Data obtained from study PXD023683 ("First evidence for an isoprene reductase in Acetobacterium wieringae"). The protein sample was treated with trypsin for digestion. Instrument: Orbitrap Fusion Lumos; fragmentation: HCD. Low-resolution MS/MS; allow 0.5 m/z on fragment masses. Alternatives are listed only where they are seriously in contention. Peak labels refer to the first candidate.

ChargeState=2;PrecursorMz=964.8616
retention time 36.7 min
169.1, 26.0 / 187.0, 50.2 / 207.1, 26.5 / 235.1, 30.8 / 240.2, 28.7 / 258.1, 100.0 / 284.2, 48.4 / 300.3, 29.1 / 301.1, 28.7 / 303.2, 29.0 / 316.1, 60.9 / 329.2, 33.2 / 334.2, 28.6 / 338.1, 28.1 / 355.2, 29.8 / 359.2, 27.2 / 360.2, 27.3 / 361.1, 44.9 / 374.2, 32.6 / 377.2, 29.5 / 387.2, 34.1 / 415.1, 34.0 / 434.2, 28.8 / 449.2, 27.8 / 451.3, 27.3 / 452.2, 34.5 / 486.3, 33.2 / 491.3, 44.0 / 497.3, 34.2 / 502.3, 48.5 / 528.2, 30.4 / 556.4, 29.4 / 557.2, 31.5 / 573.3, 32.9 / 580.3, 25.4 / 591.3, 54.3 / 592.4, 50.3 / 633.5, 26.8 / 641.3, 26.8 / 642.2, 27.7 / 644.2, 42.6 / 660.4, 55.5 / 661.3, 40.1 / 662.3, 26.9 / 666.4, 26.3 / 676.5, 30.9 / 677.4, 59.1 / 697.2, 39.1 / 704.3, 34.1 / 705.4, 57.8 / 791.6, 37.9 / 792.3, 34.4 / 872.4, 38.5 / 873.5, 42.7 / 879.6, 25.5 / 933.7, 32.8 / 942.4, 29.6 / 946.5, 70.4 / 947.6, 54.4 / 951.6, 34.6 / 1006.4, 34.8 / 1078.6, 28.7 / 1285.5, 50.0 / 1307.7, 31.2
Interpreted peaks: 169.1 b2-H2O, 187.0 b2, 207.1 y2, 240.2 b3-H2O, 258.1 b3, 329.2 b4, 338.1 y3, 377.2 y4-H2O, 434.2 y5-H2O, 452.2 y5, 497.3 b6, 644.2 b7, 697.2 y8, 942.4 y11, 1285.5 y14
Top candidate: ADAAPAM(ox)PDMGGMGGMGGMGM
How sure: 0.98
Mods: oxidation on M7 | Formula: C74H121N21O27S6 | Calculated monoisotopic mass: 1927.7065 Da | Precursor mass error: +1.1 ppm | Residues the ladder does not order: A1-D2, P5-A6, P8-M10, G11-M13, G14-M16, G20-M21